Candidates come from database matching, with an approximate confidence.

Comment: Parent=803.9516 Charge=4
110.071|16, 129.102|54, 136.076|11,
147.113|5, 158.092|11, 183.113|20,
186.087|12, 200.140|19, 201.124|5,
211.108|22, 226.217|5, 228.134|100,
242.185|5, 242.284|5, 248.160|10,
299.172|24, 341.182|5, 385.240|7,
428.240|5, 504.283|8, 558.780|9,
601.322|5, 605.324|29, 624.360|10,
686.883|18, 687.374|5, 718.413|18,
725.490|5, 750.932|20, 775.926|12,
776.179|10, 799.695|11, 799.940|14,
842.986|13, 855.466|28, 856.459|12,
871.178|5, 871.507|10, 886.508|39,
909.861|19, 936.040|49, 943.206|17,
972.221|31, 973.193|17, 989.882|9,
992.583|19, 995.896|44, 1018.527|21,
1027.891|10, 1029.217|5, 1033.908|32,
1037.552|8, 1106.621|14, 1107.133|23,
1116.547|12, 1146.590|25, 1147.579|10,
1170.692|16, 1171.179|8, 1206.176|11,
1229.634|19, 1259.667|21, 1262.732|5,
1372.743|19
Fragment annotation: 147.113 (y1 +K), 248.160 (y2 +T), 504.283 (y4 +QQ), 605.324 (y5 +T), 718.413 (y6 +L), 855.466 (y7 +H), 428.240 (y7^2), 1018.527 (y8 +Y), 1146.590 (y9 +Q), 1259.667 (y10 +I), 1372.743 (y11 +L), 686.883 (y11^2), 750.932 (y12^2 +K), 842.986 (y14^2 +AL), 886.508 (y15^2 +S), 936.040 (y16^2 +V), 624.360 (y16^3), 992.583 (y17^2 +I), 1106.621 (y19^2 +DL), 1170.692 (y20^2 +K), 1262.732 (y22^2 +LA), 871.178 (y23^3 +S), 943.206 (y25^3 +TD), 972.221 (y26^3 +S), 995.896 (y27^3 +A), 1033.908 (y28^3 +N), 228.134 (b2 +IN), 299.172 (b3 +A), 1116.547 (b11), 558.780 (b11^2), 1229.634 (b12 +L), 129.102 (y1-18), 211.108 (b2-17), 200.140 (a2), 799.695 (precursor-17^4), 158.092 (internal-NA-28), 183.113 (internal-SL-18), 186.087 (internal-NA), 201.124 (internal-SL), 242.185 (internal-LK), 110.071 (Imm-H), 136.076 (Imm-Y), 799.940 (precursor-17^4 13C), 871.507 (y23^3 13C)
Peptide matches:
1. INASTDSLAKDLIVSALKLIQYHLTQQTK: 0.99
Chemical formula: C143H242N38O45
Error: -1.3 ppm
Intensity explained: 82%
Protein: A-kinase anchor protein 4 (AKAP4, Q5JQC9)
Position in protein: 533-561
Taxon: Homo sapiens
Order not fixed by the main ion series: T5-D6, L8-A9, A16-L17

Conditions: The sample under study is from Homo sapiens. Protease: trypsin. Note that fragmentation was by HCD.